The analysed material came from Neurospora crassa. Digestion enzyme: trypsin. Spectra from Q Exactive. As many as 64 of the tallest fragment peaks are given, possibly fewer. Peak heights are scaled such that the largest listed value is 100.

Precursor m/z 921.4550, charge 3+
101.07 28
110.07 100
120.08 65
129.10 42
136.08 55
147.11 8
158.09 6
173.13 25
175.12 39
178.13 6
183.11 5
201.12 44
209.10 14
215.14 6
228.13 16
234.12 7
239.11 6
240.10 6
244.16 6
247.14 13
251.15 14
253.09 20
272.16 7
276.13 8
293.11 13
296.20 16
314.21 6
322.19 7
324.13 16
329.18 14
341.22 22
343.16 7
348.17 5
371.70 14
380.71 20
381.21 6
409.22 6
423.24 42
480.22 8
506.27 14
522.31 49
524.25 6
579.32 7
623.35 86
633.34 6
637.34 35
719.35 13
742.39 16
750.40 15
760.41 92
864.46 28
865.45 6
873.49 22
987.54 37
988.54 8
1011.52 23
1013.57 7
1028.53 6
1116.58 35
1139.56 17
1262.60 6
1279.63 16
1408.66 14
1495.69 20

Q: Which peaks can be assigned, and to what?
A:
  101.07 immonium Q
  110.07 immonium H
  120.08 immonium F
  136.08 immonium Y
  158.09 y1-NH3
  173.13 a2
  175.12 y1
  183.11 b2-H2O
  201.12 b2
  209.10 int AH
  228.13 int LN
  239.11 int HT
  251.15 int IH
  253.09 int HD
  272.16 int SIA
  276.13 int FQ
  293.11 int EY
  296.20 b3-H2O
  314.21 b3
  322.19 y2
  324.13 int AHD
  343.16 int DLN
  371.70 y6-H2O++
  380.71 y6++
  409.22 int SIAH
  423.24 y3
  480.22 int HDLN
  506.27 b9++
  522.31 b5
  623.35 y5
  637.34 b6
  742.39 y6-H2O
  750.40 b7
  760.41 y6
  864.46 b8
  873.49 y7
  987.54 y8
  1011.52 b9
  1116.58 y9
  1262.60 y10-NH3
  1279.63 y10
  1408.66 y11

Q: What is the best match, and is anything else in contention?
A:
1. ISIAHDLNFQQSEYENIHTVTFR [confident]

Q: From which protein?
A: Transcription initiation factor TFIID subunit 14 (NCU00444, Q7RXR5), residues 97 to 119.

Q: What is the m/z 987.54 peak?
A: Ion y8 is the peak at m/z 987.54: the last 8 residues (NIHTVTFR), charge 1+.

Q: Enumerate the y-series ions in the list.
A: y1, y2, y3, y5, y6, y7, y8, y9, y10 and y11.

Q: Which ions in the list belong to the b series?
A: b2, b3, b5, b6, b7, b8 and b9.